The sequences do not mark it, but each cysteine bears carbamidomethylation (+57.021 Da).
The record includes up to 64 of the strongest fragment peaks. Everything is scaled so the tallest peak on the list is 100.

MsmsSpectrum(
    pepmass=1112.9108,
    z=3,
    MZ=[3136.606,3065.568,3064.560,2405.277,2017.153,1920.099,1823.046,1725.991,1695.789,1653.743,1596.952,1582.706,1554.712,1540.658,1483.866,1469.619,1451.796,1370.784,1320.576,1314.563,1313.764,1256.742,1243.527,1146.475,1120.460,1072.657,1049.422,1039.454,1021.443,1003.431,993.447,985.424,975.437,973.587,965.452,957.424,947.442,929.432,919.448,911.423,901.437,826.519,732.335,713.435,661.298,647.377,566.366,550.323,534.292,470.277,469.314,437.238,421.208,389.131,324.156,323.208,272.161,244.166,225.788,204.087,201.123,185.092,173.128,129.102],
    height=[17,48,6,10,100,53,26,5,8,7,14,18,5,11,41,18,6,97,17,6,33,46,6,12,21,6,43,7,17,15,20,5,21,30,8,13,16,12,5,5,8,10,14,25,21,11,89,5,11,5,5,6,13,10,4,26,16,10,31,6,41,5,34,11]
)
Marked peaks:
ion	m/z
y2 +PK	244.166
y4 +PK	469.314
y5 +P	566.366
y6 +F	713.435
y7 +I	826.519
y8 +F	973.587
y9 +V	1072.657
y11 +PS	1256.742
y12 +G	1313.764
y13 +G	1370.784
y14 +L	1483.866
y15 +L	1596.952
y16 +E	1725.991
y17 +P	1823.046
y18 +P	1920.099
y19 +P	2017.153
y22 +PMC	2405.277
y28	3065.568
y29 +A	3136.606
b2 +TV	201.123
b3 +A	272.161
b12	1320.576
y1-H2O	129.102
a2	173.128
int. PS	185.092
int. PPK	323.208
int. PPE	324.156
int. PMC	389.131
int. PPPE	421.208
int. PPEL	437.238
int. FPPK	470.277
int. PPPEL	534.292
int. PPELL	550.323
int. PPPELL	647.377
int. PSTCSK	661.298
Potential peptides:
1. TVAPSTCSKPMCPPPELLGGPSVFIFPPKPK [secure]
PTMs: only the fixed ones
Formula: C153H242N36O41S3
Theoretical neutral mass: 3335.7120 Da
Neutral mass: 3335.711 Da
Residues whose order the peaks leave open: T1-V2, P4-K9, P10-C12, P21-S22, P28-K29, P30-K31

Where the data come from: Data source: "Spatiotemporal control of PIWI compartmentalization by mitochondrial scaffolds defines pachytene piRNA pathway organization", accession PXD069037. The sample: organism: Mus musculus; material: testis; genotype: wild type; time: adult; extract: immunoprecipitate. The enzyme used for digestion was trypsin. The measurements were made on Q Exactive. The peak lists were processed by MaxQuant, which moves fragments of known charge to their 1+ m/z.